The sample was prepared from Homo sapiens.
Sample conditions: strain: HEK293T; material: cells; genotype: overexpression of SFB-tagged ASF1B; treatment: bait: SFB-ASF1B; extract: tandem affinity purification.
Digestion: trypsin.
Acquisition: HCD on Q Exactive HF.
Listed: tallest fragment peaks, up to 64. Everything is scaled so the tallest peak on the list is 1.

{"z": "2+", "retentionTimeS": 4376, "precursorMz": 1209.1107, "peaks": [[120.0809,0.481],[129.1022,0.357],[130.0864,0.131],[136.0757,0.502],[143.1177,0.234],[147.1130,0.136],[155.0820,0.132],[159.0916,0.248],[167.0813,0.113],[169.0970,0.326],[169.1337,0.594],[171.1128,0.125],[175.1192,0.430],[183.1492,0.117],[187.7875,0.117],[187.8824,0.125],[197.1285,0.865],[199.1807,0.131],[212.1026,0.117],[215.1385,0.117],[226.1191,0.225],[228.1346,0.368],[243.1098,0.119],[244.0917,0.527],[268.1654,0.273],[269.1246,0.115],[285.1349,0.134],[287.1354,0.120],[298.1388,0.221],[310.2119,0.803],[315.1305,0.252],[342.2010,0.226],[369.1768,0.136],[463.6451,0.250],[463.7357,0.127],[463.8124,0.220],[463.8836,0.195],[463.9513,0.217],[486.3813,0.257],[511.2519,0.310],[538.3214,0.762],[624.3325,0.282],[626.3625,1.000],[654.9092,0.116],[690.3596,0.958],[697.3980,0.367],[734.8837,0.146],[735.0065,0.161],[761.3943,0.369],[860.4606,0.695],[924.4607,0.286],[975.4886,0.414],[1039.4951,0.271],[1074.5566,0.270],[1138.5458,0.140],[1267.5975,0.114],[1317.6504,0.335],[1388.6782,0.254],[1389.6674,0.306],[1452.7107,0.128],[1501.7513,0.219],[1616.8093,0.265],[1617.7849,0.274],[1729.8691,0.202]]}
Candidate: N[Deamidated]GAAPVLLDLANEVDYAPSLM[Oxidation]AR (80%); N[Deamidated]GAAPVLLDLANEVDYAP[Oxidation]SLMAR (15%)
Same sequence; the site is what is uncertain.
Protein match: CDAN1-interacting nuclease 1 (CDIN1, Q9Y2V0); Position in protein: 79-101; Organism: Homo sapiens; Measured neutral mass: 2416.207 Da
Peak identities, taking the likeliest candidate: y1 175.1192, y6 690.3596, y7 761.3943, y8 924.4607, y9 1039.4951, y10 1138.5458, y11 1267.5975, b3 244.0917, b4 315.1305, b6 511.2519, b7 624.3325, y6-CH4SO 626.3625, y7-CH4SO 697.3980, y8-CH4SO 860.4606, y9-CH4SO 975.4886, y10-CH4SO 1074.5566, y12-CH4SO 1317.6504, y13-CH4SO 1388.6782, y16-CH4SO 1729.8691, a4 287.1354, int. APV 268.1654, int. PVL 310.2119, int. LLD 342.2010, int. PVLLD 538.3214, Imm-Y 136.0757